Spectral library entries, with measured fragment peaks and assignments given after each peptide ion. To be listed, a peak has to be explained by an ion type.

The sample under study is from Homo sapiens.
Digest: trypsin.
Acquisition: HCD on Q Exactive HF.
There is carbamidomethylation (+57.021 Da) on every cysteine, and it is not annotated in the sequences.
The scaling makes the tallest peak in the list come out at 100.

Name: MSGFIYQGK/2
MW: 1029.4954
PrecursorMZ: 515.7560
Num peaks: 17
101.071 28 imm. Q
104.053 84 imm. M
120.081 48 imm. F
129.102 87 y1-18
130.086 32 y1-17
136.075 100 imm. Y
147.113 48 y1
187.107 18 y2-17
191.085 44 a2
204.133 23 y2
219.080 24 b2
315.167 17 y3-17
332.191 21 y3
495.256 34 y4
608.340 27 y5
812.427 37 y7
899.455 35 y8
Confidence: 99%